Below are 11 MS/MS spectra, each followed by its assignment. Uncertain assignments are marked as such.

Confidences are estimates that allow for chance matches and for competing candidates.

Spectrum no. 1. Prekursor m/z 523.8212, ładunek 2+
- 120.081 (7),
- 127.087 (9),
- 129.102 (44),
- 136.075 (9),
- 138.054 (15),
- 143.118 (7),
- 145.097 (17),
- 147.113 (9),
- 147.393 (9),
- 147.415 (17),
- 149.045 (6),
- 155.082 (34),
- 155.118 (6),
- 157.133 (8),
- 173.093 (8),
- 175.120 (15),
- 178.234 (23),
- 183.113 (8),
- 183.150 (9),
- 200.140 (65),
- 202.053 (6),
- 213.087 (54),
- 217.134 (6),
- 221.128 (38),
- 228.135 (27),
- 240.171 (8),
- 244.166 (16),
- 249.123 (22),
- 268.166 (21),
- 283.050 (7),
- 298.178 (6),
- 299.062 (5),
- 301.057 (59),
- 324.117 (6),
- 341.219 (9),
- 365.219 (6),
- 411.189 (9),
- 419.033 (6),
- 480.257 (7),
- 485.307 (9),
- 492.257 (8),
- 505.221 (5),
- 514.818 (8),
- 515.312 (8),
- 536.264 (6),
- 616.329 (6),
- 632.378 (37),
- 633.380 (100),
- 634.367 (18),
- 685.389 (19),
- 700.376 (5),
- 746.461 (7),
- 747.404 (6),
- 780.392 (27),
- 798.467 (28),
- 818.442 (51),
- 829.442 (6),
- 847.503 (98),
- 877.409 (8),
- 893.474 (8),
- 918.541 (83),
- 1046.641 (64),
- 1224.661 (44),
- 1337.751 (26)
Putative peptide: KATLPFTIR
Confidence: 90%
Modified residues: none; Formula: C49H83N13O12; Cleavages seen: 5 of 8; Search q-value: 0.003; From protein: m7GpppX diphosphatase (LOC113505511, A0A7E5WTA2); Location: 302-310
Fragment matches:
633.38  y5
847.50  y7
918.54  y8
200.14  b2
1046.64  parent
175.12  y1
183.11  b2-NH3
515.31  parent-NH3++
514.82  parent-H2O++
120.08  immonium F
746.46  y6
365.22  y6-NH3++

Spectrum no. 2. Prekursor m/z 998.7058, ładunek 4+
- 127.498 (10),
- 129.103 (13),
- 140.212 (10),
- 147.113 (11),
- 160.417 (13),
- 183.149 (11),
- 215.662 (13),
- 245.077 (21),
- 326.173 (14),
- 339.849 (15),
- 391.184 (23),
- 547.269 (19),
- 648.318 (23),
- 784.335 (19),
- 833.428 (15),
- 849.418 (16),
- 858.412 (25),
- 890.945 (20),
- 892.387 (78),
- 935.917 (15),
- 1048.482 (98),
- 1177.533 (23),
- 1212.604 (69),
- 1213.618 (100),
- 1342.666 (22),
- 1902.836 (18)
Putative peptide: FKAPESAAAGNDATAAGTTVAPIAEEEDEEGVDETGVDEK
Confidence: 60%
Fragment matches:
1048.48  y10
892.39  y8
1212.60  b26-H2O++
858.41  b19-NH3++
1177.53  y11
391.18  y3
648.32  y6
245.08  internal-ED
547.27  y5
129.10  y1-H2O
147.11  y1

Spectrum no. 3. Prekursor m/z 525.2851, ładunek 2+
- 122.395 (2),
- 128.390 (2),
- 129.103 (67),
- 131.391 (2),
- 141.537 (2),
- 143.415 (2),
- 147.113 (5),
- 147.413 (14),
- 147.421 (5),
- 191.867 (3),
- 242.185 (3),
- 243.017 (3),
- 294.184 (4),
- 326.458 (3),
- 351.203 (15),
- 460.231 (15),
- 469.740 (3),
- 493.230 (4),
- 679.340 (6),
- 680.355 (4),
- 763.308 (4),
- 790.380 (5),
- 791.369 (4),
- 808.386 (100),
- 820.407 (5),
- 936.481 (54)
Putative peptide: LKEDNVGFK
Confidence: 90%
Modified residues: none; Formula: C47H76N12O15; Cleavages seen: 6 of 8; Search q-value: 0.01
Fragment matches:
808.39  y7
129.10  y1-H2O
936.48  y8
460.23  y8-NH3++
351.20  y3
679.34  y6
147.11  y1
790.38  y7-H2O
294.18  y2
242.19  b2

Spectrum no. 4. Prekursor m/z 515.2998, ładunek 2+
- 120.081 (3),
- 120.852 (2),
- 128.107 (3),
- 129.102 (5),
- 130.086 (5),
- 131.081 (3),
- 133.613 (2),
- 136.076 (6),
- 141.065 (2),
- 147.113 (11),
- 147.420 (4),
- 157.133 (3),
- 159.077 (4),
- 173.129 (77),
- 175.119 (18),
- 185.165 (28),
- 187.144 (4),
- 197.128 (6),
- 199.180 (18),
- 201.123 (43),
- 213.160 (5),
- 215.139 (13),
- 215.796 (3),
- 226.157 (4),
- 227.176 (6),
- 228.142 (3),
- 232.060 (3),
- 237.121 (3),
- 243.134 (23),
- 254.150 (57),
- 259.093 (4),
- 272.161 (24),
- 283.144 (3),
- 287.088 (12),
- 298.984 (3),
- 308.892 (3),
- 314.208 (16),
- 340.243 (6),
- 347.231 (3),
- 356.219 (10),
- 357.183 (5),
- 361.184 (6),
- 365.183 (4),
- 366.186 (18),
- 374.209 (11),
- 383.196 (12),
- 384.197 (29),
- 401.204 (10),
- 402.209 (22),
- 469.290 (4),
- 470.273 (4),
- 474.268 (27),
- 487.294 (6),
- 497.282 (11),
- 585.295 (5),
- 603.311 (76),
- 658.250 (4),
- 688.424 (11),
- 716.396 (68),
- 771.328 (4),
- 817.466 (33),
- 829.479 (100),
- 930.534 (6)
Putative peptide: none found

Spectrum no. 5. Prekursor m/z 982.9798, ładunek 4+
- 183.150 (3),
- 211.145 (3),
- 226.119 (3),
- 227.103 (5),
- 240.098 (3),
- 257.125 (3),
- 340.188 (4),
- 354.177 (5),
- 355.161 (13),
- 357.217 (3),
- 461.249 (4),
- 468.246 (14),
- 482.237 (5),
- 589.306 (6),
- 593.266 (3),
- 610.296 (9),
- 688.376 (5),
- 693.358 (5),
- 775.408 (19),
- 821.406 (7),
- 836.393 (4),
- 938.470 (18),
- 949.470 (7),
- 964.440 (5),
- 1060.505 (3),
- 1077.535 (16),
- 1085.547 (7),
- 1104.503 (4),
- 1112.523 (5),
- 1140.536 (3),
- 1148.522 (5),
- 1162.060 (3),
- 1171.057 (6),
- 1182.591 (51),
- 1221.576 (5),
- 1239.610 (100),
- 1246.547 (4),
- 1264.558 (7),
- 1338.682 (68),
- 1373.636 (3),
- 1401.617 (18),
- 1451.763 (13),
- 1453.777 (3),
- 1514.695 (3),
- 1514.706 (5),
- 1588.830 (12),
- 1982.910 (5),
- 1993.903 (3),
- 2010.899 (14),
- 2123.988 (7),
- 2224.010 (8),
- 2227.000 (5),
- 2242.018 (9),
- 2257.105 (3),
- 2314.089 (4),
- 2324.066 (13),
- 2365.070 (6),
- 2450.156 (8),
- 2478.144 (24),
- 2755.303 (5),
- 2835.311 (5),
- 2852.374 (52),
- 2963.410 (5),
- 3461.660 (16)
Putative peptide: LPEQPQQQQPGGQQQDHDTTVHIVGPFYSVQSAQR
Confidence: 99%
Modified residues: none; Formula: C169H258N52O57; Cleavages seen: 20 of 34; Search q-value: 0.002; From protein: Insulin-like growth factor 2 mRNA-binding protein 1 isoform X1 (LOC113494044, A0A7E5VI30); Location: 477-511
Fragment matches:
1239.61  y11
1338.68  y12
2852.37  y26
1182.59  y10
2478.14  b22
775.41  y7
938.47  y8
3461.66  y31
1077.54  b9
468.25  b4
355.16  internal-PEQ
2324.07  b21-NH3
1451.76  y13
1588.83  y14
610.30  internal-PQQQQ
2242.02  b20
2450.16  a22
2224.01  b20-H2O
1085.55  y9
949.47  b8
589.31  y5
1171.06  b21++
482.24  internal-QPQQ
2963.41  y27-NH3
693.36  b6
354.18  internal-QPQ
2755.30  y25
688.38  y6
227.10  internal-PE
340.19  b3
461.25  y4
226.12  internal-QP
211.15  b2
257.13  internal-QQ
2257.11  y20
183.15  a2
1060.51  b9-NH3

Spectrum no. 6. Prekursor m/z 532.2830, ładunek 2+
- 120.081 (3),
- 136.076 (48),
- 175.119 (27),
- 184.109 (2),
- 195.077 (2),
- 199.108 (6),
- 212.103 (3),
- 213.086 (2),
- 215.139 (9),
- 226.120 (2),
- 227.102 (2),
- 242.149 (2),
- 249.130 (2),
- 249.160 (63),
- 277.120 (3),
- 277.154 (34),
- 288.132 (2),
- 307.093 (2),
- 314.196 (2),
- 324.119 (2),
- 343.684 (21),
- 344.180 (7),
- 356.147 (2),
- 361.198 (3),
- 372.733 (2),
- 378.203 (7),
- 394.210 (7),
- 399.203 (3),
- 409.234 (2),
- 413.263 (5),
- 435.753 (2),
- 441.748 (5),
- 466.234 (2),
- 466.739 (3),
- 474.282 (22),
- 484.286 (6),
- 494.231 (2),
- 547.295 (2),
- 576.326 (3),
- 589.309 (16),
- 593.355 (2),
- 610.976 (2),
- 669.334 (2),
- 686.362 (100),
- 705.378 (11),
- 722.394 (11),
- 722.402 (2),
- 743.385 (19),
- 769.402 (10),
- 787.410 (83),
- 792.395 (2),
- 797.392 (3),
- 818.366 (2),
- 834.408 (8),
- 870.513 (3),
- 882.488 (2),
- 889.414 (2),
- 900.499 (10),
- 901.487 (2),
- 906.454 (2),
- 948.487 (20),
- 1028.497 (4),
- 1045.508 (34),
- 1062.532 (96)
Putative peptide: no reliable match

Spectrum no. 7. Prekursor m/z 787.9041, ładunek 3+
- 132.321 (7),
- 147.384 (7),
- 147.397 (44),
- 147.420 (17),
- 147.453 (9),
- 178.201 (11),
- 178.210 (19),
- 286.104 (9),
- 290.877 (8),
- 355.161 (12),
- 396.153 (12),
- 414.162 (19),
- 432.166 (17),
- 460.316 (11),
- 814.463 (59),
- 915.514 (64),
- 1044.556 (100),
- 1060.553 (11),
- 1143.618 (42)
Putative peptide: none found

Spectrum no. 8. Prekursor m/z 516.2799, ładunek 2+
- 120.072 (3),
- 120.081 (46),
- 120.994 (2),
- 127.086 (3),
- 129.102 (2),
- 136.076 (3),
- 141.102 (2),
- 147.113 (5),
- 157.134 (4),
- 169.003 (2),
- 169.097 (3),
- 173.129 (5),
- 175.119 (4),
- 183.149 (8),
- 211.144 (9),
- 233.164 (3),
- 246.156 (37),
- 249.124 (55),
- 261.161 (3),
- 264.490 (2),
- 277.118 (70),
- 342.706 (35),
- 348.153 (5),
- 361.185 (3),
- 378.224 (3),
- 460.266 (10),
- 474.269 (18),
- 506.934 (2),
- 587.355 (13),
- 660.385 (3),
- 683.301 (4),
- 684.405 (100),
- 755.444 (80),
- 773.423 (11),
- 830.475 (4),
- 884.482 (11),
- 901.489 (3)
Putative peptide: FEAVYKFK
Confidence: 35%
Fragment matches:
684.41  y5
755.44  y6
277.12  b2
249.12  a2
120.08  immonium F
342.71  y5++
884.48  y7
348.15  b3
147.11  y1
378.22  y6++
136.08  immonium Y
129.10  y1-H2O

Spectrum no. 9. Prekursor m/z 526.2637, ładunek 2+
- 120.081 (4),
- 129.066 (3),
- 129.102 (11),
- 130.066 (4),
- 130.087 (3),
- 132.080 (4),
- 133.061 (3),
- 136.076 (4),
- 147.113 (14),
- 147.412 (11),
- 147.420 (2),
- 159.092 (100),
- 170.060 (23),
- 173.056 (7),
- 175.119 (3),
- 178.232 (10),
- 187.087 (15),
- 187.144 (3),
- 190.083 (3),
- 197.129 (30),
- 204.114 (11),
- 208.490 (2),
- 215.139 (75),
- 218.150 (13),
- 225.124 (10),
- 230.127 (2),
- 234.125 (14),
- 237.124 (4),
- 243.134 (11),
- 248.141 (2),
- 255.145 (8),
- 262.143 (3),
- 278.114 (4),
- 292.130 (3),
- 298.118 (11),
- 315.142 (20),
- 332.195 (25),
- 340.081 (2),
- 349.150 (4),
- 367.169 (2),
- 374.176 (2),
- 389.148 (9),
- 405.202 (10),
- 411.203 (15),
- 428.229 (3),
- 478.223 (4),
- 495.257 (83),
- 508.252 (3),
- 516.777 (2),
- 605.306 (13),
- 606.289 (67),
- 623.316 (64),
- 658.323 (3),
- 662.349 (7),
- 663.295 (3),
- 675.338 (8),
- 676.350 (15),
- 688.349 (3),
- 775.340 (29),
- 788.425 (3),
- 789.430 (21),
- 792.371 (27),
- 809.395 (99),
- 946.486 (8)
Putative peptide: ELWQYNAK
Confidence: 98%
Modified residues: none; Formula: C49H70N12O14; Cleavages seen: 6 of 7; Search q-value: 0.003; From protein: AH receptor-interacting protein (LOC113501883, A0A7E5WE95); Location: 156-163
Fragment matches:
159.09  immonium W
809.40  y6
495.26  y4
215.14  a2
606.29  y5-NH3
623.32  y5
792.37  y6-NH3
332.20  y3
411.20  b3-H2O
147.11  y1
218.15  y2
243.13  b2
129.10  y1-H2O
225.12  b2-H2O
405.20  y6++
278.11  internal-YN
349.15  internal-YNA
136.08  immonium Y
292.13  internal-QY
130.09  y1-NH3
428.23  internal-LWQ

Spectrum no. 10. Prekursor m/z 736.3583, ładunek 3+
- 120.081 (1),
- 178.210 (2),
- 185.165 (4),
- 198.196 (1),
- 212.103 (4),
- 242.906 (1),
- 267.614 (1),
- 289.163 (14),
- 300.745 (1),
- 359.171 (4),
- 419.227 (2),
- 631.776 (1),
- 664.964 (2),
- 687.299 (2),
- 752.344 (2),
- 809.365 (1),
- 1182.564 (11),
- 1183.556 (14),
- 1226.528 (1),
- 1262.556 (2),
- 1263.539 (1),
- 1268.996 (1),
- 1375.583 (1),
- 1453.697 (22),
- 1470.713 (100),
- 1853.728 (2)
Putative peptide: not identified

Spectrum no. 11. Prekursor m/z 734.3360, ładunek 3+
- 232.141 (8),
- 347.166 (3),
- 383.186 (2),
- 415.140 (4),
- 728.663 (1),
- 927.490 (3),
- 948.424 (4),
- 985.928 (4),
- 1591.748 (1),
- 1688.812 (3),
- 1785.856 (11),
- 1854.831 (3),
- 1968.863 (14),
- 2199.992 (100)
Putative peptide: [+42.0106]-DRNSWQPYVSYAHAHDGR
Confidence: 50%
Fragment matches:
232.14  y2
347.17  y3
1854.83  b15
728.66  parent-NH3+++

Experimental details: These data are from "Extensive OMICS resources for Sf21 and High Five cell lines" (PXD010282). The study covers Spodoptera frugiperda and Trichoplusia ni. Protease used: trypsin. Note that fragments of known charge are reported as if singly charged.